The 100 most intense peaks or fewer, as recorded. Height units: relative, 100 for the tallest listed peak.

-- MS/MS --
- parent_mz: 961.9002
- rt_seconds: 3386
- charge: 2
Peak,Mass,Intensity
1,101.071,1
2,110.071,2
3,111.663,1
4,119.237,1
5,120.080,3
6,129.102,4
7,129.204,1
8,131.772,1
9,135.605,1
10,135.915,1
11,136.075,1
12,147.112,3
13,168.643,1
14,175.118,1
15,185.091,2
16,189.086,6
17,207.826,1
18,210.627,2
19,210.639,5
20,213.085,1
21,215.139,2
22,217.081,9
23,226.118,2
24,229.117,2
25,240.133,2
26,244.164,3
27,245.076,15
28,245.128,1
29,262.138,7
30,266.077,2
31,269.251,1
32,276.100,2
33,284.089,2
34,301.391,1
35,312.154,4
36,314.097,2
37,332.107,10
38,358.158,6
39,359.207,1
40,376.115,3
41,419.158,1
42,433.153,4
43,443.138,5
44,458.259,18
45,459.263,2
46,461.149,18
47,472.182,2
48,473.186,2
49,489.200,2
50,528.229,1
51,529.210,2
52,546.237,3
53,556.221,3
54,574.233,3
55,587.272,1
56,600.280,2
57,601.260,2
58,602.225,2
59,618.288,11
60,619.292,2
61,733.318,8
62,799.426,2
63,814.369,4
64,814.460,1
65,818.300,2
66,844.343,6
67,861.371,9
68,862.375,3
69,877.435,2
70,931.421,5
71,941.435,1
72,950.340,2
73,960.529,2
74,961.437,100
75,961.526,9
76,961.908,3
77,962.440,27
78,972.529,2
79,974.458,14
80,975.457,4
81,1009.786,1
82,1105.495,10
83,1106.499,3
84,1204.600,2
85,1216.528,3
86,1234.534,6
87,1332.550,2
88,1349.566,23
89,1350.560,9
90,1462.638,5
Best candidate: SEDEIDEMLQDC(cam)PVDK [0.99]
Modified residues: carbamidomethylation on C12 | Elemental formula: C77H123N19O34S2 | Theoretical neutral mass: 1921.7921 Da | Intensity explained: 54% | Neutral mass: 1921.786 Da | Specificity: one end was not made by the enzyme
Identified fragments: 101.071 imm. Q, 129.102 y1-H2O, 147.112 y1, 189.086 a2, 217.081 b2, 229.117 internal ID, 245.076 internal ED, 262.138 y2, 312.154 internal PVD, 314.097 b3-H2O, 332.107 b3, 358.158 internal DEI, 376.115 internal DEM, 433.153 a4, 443.138 b4-H2O, 458.259 y4, 459.263 y4 13C, 461.149 b4, 472.182 internal DC(cam)PV, 473.186 internal DEID, 489.200 internal IDEM, 546.237 a5, 556.221 b5-H2O, 574.233 b5, 600.280 y5-H2O, 601.260 y5-NH3, 618.288 y5, 619.292 y5 13C, 733.318 y6, 818.300 b7, 844.343 y7-NH3, 861.371 y7, 862.375 y7 13C, 974.458 y8, 975.457 y8 13C, 1105.495 y9, 1106.499 y9 13C, 1216.528 y10-H2O, 1234.534 y10, 1349.566 y11, 1350.560 y11 13C, 1462.638 y12

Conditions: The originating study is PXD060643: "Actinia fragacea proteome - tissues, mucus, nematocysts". The biological source of the sample is Actinia fragacea. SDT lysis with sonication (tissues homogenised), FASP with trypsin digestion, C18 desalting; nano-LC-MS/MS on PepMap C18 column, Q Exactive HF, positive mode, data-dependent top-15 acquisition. Sample details: extract: SDT buffer protein extract, trypsin digest. Peptides were generated by digestion with trypsin. Tandem mass spectra were obtained on Q Exactive HF.